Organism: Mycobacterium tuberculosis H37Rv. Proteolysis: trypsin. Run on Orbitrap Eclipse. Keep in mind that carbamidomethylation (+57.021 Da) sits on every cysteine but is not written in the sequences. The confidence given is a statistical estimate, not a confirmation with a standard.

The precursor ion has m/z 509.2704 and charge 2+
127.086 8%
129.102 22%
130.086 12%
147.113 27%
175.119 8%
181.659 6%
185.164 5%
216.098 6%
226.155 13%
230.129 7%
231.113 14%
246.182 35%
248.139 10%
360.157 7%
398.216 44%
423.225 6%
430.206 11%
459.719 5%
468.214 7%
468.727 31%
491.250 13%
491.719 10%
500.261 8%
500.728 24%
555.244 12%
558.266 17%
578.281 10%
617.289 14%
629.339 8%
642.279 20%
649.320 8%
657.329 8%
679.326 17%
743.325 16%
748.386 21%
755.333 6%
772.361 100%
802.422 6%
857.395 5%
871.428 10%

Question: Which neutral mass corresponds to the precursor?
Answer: Mass (neutral) 1016.526 Da, computed as (m/z − 1.00728) × 2.

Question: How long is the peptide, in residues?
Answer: It has 10 residues.

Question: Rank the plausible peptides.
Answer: RASDAGVDVK (99%)

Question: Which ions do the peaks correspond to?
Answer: 129.102 -> y1-H2O; 130.086 -> y1-NH3; 147.113 -> y1; 246.182 -> y2; 430.206 -> b4; 500.261 -> parent-H2O++; 558.266 -> b6; 629.339 -> a7; 657.329 -> b7; 755.333 -> b8-NH3; 772.361 -> b8; 871.428 -> b9
Apparently also in the isolation window: QFTSSSSM[Oxidation]K, 2+, precursor 509.73. Ions: 468.214 -> y4; 555.244 -> y5; 642.279 -> y6; 743.325 -> y7